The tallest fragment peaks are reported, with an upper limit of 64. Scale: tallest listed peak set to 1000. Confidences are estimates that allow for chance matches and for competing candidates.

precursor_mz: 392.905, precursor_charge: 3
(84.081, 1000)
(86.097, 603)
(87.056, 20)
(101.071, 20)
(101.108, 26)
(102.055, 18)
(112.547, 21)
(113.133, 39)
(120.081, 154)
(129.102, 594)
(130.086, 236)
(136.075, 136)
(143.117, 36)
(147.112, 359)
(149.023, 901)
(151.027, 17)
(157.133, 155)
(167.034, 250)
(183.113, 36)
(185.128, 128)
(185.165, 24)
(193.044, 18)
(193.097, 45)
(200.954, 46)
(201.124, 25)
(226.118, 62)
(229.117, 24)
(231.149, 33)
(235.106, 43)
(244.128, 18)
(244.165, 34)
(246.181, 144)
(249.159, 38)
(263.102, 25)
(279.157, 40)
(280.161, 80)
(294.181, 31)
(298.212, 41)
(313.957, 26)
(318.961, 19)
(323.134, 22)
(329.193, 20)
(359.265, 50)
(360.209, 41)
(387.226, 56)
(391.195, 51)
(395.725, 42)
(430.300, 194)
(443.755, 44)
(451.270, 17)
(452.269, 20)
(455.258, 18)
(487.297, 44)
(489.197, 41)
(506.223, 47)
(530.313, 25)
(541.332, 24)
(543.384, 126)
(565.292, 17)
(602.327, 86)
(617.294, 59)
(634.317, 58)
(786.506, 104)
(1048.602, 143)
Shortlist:
#1 KFDDKLALVK	99%
PTMs: none | Theoretical neutral mass: 1175.6914 Da | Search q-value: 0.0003 | Order not fixed by the main ion series: none
Fragment matches: {"imm K-17": 84.081, "imm L/I": 86.097, "y1-18": 129.102, "y1": 147.112, "y1-17": 130.086, "y4": 430.300, "imm F": 120.081, "y2": 246.181, "y9": 1048.602, "y5": 543.384, "y7": 786.506, "b5-17": 617.294, "b5": 634.317, "p-17^3": 387.226, "b3": 391.195, "y3": 359.265, "b4": 506.223, "b4-17": 489.197, "internal-LAL": 298.212, "a1": 101.108, "y8^2": 451.270}

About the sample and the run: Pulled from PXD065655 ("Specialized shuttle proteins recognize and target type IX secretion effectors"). Species of origin: Flavobacterium johnsoniae. For digestion, trypsin was used. The peptides were measured on Q Exactive Plus. Peaks come from MaxQuant's processed lists, in which most multiply charged fragments are given as 1+.